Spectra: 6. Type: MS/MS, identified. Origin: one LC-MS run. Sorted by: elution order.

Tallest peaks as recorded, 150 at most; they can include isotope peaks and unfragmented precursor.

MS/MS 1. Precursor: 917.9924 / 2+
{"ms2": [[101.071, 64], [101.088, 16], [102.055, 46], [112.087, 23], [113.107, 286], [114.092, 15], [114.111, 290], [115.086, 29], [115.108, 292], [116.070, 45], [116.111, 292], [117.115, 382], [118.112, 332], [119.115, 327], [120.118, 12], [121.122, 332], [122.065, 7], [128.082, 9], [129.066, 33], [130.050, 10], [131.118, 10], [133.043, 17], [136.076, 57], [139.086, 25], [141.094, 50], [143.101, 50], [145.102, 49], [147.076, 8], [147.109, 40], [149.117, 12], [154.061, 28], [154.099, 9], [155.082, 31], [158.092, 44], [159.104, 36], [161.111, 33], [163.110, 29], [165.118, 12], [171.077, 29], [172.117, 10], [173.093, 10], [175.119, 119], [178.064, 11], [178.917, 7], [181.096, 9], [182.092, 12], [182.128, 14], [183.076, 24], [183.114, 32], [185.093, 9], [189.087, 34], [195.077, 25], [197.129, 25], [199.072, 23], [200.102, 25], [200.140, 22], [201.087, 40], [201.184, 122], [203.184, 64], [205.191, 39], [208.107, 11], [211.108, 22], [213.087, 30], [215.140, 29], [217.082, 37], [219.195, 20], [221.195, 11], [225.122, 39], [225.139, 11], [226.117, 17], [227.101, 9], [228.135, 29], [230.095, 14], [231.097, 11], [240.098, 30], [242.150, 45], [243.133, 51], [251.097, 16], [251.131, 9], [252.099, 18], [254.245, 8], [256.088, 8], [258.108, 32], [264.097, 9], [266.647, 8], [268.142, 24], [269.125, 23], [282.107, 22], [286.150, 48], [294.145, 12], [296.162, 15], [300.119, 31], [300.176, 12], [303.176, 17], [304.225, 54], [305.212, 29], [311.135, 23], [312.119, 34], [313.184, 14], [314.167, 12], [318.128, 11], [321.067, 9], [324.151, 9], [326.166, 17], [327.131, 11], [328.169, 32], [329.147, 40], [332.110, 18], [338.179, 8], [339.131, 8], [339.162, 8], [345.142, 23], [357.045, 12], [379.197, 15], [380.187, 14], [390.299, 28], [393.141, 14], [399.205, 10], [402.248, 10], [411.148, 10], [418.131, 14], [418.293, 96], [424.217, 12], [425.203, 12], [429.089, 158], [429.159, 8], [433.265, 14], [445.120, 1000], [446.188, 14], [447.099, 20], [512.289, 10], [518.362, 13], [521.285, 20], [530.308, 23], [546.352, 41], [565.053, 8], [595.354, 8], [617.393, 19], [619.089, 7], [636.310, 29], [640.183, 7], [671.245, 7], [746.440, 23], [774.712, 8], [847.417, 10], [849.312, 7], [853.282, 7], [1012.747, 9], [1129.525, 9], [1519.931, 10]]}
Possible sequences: {"[iTRAQ8plex]-LQAELETSEQVQR": "high"}
Calculated mass: 1833.9739 Da | Protein: Rab GTPase-binding effector protein 2 (Rabep2, Q62835) | Protein positions: 499-511 | Measured neutral mass: 1833.970 Da
Ions assigned: 175.119 y1, 303.176 y2, 402.248 y3, 530.308 y4, 847.417 y7, 424.217 y7 2+, 418.293 b1, 546.352 b2, 617.393 b3, 746.440 b4, 158.092 y1-NH3, 286.150 y2-NH3, 512.289 y4-H2O, 636.310 y11-H2O 2+, 390.299 a1, 518.362 a2, 101.071 immonium Q, 102.055 immonium E, 112.087 immonium R-NH3, 305.212 intact tag, 113.107 reporter, 114.111 reporter, 115.108 reporter, 116.111 reporter, 117.115 reporter, 118.112 reporter, 119.115 reporter, 120.118 reporter, 121.122 reporter

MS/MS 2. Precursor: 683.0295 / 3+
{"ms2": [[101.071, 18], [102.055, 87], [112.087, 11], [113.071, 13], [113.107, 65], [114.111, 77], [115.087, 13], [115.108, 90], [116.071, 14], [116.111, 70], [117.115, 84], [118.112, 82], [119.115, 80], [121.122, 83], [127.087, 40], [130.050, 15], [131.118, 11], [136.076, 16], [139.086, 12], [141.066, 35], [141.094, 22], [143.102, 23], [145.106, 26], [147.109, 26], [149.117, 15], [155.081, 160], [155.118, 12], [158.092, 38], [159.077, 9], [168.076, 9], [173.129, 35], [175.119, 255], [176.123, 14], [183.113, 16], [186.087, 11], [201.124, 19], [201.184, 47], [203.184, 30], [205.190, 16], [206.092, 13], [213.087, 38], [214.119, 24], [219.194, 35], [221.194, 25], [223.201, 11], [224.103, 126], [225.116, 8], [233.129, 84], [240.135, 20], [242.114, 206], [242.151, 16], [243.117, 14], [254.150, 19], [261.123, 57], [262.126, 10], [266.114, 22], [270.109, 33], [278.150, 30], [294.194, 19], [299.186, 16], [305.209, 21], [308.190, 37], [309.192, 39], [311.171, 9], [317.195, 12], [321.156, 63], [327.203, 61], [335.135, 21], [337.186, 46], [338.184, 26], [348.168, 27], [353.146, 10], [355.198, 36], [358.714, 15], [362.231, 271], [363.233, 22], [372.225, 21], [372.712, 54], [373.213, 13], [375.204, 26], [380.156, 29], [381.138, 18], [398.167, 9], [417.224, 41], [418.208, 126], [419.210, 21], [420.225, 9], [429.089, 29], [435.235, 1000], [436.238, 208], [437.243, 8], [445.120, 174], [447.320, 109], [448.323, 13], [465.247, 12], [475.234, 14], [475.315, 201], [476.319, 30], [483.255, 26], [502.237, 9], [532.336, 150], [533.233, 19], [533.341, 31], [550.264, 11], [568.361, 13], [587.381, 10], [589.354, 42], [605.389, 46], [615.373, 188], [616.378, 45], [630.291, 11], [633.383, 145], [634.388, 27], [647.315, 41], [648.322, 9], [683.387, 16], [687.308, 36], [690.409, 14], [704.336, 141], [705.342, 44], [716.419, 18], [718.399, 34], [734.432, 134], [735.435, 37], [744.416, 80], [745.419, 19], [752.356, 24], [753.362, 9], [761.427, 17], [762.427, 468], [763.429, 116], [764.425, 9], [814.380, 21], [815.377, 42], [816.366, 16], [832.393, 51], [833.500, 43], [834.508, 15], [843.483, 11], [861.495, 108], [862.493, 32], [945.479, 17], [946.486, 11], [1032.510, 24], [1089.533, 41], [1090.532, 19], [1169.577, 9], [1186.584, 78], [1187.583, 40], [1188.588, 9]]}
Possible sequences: {"[iTRAQ8plex]-GLGTEVPGSLQGPDPYR": "very high"}
Calculated mass: 2046.0689 Da | Measured neutral mass: 2046.067 Da
Ions assigned: 175.119 y1, 338.184 y2, 435.235 y3, 550.264 y4, 647.315 y5, 704.336 y6, 832.393 y7, 945.479 y8, 1032.510 y9, 1089.533 y10, 1186.584 y11, 362.231 b1, 475.315 b2, 532.336 b3, 633.383 b4, 762.427 b5, 861.495 b6, 158.092 y1-NH3, 321.156 y2-NH3, 417.224 y3-H2O, 418.208 y3-NH3, 533.233 y4-NH3, 630.291 y5-NH3, 687.308 y6-NH3, 814.380 y7-H2O, 815.377 y7-NH3, 615.373 b4-H2O, 744.416 b5-H2O, 843.483 b6-H2O, 447.320 a2, 605.389 a4, 734.432 a5, 833.500 a6, 127.087 PG-CO internal, 141.066 GT-H2O internal, 155.081 PG internal, 159.077 GT internal, 173.129 SL-CO internal, 183.113 SL-H2O internal, 186.087 QG internal, 201.124 SL internal, 213.087 PD internal, 224.103 PGS-H2O internal, 233.129 PY-CO internal, 242.114 PGS internal, 242.151 LQ internal, 254.150 VPG internal, 261.123 PY internal, 270.109 GPD internal, 355.198 PGSL internal, 398.167 QGPD internal, 483.255 PGSLQ internal, 101.071 immonium Q, 102.055 immonium E, 112.087 immonium R-NH3, 136.076 immonium Y, 305.209 intact tag, 113.107 reporter, 114.111 reporter, 115.108 reporter, 116.111 reporter, 117.115 reporter, 118.112 reporter, 119.115 reporter, 121.122 reporter, 176.123 y1 M+1, 243.117 PGS internal M+1, 262.126 PY internal M+1, 363.233 b1 M+1, 419.210 y3-NH3 M+1, 436.238 y3 M+1, 437.243 y3 M+2, 448.323 a2 M+1, 476.319 b2 M+1, 533.341 b3 M+1, 616.378 b4-H2O M+1, 634.388 b4 M+1, 648.322 y5 M+1, 705.342 y6 M+1, 735.435 a5 M+1, 745.419 b5-H2O M+1, 763.429 b5 M+1, 764.425 b5 M+2, 834.508 a6 M+1, 862.493 b6 M+1, 946.486 y8 M+1, 1090.532 y10 M+1, 1187.583 y11 M+1, 1188.588 y11 M+2

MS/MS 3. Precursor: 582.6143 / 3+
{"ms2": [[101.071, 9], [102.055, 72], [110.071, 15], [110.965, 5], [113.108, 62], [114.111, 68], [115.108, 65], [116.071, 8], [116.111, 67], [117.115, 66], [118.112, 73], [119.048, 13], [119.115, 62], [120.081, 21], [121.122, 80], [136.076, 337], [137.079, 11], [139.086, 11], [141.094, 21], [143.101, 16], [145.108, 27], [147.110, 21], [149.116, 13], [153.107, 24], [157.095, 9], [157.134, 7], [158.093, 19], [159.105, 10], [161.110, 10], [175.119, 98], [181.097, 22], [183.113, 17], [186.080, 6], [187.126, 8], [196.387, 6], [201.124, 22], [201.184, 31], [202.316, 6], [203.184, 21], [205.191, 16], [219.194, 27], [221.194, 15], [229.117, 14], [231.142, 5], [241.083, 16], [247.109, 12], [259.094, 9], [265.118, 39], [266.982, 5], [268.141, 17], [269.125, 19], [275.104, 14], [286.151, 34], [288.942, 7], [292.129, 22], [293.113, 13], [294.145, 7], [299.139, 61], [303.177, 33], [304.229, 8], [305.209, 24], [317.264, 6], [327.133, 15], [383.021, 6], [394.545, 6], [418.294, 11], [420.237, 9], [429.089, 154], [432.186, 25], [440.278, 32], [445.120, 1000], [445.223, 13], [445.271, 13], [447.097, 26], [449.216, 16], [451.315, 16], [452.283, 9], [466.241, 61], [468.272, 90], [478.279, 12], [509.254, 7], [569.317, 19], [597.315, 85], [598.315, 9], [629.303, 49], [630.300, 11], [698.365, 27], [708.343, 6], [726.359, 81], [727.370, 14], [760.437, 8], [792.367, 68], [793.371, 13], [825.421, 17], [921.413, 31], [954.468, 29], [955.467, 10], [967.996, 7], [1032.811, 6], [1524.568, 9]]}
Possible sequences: {"[iTRAQ8plex]-YEEVEYYYQR": "very high"}
Calculated mass: 1744.8251 Da | Measured neutral mass: 1744.821 Da
Ions assigned: 175.119 y1, 303.177 y2, 466.241 y3, 629.303 y4, 792.367 y5, 921.413 y6, 468.272 b1, 597.315 b2, 726.359 b3, 825.421 b4, 954.468 b5, 158.093 y1-NH3, 286.151 y2-NH3, 449.216 y3-NH3, 708.343 b3-H2O, 440.278 a1, 569.317 a2, 698.365 a3, 101.071 immonium Q, 102.055 immonium E, 136.076 immonium Y, 305.209 intact tag, 113.108 reporter, 114.111 reporter, 115.108 reporter, 116.111 reporter, 117.115 reporter, 118.112 reporter, 119.115 reporter, 121.122 reporter, 137.079 immonium Y M+1, 598.315 b2 M+1, 630.300 y4 M+1, 727.370 b3 M+1, 793.371 y5 M+1, 955.467 b5 M+1

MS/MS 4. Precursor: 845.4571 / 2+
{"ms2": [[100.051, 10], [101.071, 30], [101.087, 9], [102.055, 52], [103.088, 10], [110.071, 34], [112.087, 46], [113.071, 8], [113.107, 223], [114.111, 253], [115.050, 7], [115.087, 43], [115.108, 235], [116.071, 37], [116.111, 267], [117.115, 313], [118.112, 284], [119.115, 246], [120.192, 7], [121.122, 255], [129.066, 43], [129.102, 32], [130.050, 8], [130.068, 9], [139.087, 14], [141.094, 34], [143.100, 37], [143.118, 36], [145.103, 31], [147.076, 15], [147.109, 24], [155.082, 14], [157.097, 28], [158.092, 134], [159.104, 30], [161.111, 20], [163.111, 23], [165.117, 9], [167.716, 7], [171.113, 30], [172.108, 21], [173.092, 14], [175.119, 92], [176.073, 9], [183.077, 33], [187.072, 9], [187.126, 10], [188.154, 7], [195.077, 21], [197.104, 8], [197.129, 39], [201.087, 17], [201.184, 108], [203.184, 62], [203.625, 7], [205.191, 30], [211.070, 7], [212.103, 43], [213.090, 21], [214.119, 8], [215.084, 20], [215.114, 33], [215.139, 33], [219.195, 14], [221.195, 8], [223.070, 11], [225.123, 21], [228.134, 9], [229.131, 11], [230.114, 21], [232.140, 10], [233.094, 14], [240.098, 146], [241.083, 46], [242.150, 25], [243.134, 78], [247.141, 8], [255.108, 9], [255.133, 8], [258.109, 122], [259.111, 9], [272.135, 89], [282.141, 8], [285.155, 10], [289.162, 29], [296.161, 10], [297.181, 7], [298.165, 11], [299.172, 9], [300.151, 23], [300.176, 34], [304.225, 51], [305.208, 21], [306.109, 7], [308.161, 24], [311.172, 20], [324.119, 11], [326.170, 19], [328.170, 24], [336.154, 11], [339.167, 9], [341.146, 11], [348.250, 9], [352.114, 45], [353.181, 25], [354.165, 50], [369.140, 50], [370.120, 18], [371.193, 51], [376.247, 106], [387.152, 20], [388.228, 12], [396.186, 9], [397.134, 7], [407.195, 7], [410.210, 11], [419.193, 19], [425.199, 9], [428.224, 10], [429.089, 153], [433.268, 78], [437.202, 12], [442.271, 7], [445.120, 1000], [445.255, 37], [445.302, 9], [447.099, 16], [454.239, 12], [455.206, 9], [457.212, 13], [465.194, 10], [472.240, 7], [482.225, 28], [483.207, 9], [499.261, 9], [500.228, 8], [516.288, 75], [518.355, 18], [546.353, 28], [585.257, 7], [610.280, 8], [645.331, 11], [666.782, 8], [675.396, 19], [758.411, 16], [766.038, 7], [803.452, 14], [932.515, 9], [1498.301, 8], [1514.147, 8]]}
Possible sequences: {"[iTRAQ8plex]-AGLEQELEAGVGGR": "very high"}
Calculated mass: 1688.9000 Da | Protein: Protein arginine N-methyltransferase 6 (Prmt6, A6HV52) | Protein positions: 261-274 | Measured neutral mass: 1688.900 Da
Ions assigned: 175.119 y1, 232.140 y2, 289.162 y3, 388.228 y4, 445.255 y5, 516.288 y6, 645.331 y7, 758.411 y8, 376.247 b1, 433.268 b2, 546.353 b3, 675.396 b4, 803.452 b5, 158.092 y1-NH3, 215.114 y2-NH3, 272.135 y3-NH3, 428.224 y5-NH3, 499.261 y6-NH3, 348.250 a1, 518.355 a3, 214.119 GVG internal, 228.134 AGV internal, 240.098 EAG-H2O internal, 258.109 EAG internal, 282.141 GLE-H2O internal, 285.155 AGVG internal, 300.151 GLE internal, 353.181 LEQ-H2O internal, 369.140 EQE-H2O internal, 371.193 LEQ internal, 387.152 EQE internal, 500.228 LEQE internal, 101.071 immonium Q, 102.055 immonium E, 112.087 immonium R-NH3, 305.208 intact tag, 113.107 reporter, 114.111 reporter, 115.108 reporter, 116.111 reporter, 117.115 reporter, 118.112 reporter, 119.115 reporter, 121.122 reporter, 259.111 EAG internal M+1

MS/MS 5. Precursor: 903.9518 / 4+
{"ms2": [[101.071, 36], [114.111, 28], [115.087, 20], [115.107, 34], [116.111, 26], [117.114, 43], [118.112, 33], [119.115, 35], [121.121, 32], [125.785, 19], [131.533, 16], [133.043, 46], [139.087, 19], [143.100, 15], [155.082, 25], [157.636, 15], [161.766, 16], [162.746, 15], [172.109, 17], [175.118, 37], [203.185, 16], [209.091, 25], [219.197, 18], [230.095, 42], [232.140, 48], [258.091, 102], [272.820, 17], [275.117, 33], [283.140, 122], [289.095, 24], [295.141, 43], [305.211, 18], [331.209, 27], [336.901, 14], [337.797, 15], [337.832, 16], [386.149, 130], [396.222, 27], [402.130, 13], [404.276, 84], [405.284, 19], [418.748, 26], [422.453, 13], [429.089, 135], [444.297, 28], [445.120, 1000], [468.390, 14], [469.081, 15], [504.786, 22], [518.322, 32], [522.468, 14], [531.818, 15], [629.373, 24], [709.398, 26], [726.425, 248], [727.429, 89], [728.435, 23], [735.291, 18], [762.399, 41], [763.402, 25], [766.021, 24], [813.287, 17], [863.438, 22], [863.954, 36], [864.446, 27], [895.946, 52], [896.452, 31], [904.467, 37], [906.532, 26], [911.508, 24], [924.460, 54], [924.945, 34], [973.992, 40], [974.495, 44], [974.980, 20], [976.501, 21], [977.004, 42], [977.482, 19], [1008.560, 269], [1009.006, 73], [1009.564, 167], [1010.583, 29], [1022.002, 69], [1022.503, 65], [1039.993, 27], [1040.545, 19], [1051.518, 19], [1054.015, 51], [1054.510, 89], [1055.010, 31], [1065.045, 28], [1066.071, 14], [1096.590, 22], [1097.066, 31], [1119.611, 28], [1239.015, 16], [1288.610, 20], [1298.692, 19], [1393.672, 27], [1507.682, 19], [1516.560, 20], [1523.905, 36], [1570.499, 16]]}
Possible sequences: {"[iTRAQ8plex]-VNEDTM[Oxidation]ELIRGPDGVC[Carbamidomethyl]IPC[Carbamidomethyl]QPGQPGQLVGR": "very high"}
Calculated mass: 3611.7801 Da | Protein: Arachidonate--CoA ligase (Slc27a4, A6JTS4) | Protein positions: 421-450 | Measured neutral mass: 3611.778 Da
Ions assigned: 175.118 y1, 232.140 y2, 331.209 y3, 444.297 y4, 629.373 y6, 726.425 y7, 911.508 y9, 1008.560 y10, 504.786 y10 2+, 1393.672 y13, 404.276 b1, 518.322 b2, 762.399 b4, 863.438 b5, 895.946 b13 2+, 924.460 b14 2+, 973.992 b15 2+, 1054.015 b16 2+, 709.398 y7-NH3, 1119.611 y11-NH3, 1009.006 y19-H2O 2+, 283.140 QPG internal, 386.149 PC[Carbamidomethyl]Q internal, 396.222 PGQL internal, 101.071 immonium Q, 133.043 immonium C(cam), 305.211 intact tag, 114.111 reporter, 115.107 reporter, 116.111 reporter, 117.114 reporter, 118.112 reporter, 119.115 reporter, 121.121 reporter, 405.284 b1 M+1, 727.429 y7 M+1, 728.435 y7 M+2, 763.402 b4 M+1, 896.452 b13 2+ M+1, 974.495 b15 2+ M+1, 974.980 b15 2+ M+2, 1009.564 y10 M+1, 1010.583 y10 M+2, 1054.510 b16 2+ M+1, 1055.010 b16 2+ M+2

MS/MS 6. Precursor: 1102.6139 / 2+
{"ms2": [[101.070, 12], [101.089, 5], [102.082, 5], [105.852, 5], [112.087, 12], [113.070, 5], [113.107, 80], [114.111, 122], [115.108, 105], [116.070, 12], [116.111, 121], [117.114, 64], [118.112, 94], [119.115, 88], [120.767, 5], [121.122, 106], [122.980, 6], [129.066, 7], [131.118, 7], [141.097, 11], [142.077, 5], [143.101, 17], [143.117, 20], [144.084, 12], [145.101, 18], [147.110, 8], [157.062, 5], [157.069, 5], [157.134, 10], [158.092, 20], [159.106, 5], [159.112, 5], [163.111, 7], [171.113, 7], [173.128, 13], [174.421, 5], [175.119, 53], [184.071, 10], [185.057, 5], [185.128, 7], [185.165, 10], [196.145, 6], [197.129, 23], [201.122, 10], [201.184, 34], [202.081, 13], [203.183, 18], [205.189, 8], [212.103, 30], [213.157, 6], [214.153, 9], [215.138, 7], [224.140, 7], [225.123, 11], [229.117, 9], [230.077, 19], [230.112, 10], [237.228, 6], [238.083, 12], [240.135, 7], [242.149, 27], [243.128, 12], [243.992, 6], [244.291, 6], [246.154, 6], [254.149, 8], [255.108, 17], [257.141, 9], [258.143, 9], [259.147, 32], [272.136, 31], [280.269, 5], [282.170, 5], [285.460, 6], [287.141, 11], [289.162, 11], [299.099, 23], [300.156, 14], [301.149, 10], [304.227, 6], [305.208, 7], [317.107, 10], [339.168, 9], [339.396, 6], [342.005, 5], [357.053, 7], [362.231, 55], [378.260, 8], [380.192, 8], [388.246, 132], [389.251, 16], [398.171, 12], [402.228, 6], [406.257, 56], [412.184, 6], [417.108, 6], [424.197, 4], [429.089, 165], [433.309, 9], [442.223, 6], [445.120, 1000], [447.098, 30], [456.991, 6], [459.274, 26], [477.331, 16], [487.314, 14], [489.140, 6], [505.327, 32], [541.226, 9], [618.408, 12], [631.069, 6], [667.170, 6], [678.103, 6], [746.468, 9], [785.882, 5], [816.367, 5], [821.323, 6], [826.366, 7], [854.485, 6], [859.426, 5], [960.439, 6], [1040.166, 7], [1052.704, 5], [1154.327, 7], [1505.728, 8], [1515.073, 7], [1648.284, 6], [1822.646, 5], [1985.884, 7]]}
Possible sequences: {"[iTRAQ8plex]-TVLQIDNSVASALEGINR": "high"}
Calculated mass: 2203.2115 Da | Protein: Mitochondrial import receptor subunit TOM34 (Tomm34, Q3KRD5) | Protein positions: 110-127 | Measured neutral mass: 2203.213 Da
Ions assigned: 175.119 y1, 289.162 y2, 459.274 y4, 406.257 b1, 505.327 b2, 618.408 b3, 746.468 b4, 158.092 y1-NH3, 272.136 y2-NH3, 487.314 b2-H2O, 378.260 a1, 477.331 a2, 101.070 immonium Q, 112.087 immonium R-NH3, 305.208 intact tag, 113.107 reporter, 114.111 reporter, 115.108 reporter, 116.111 reporter, 117.114 reporter, 118.112 reporter, 119.115 reporter, 121.122 reporter

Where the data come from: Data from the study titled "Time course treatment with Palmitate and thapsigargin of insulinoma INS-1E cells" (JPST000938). This one is from Rattus rattus. Sample conditions: material: INS-1E insulinoma cells; strain: INS-1E. Peptides were generated by digestion with trypsin. The peptide ions were fragmented by HCD; the mass spectrometer was LTQ Orbitrap Velos.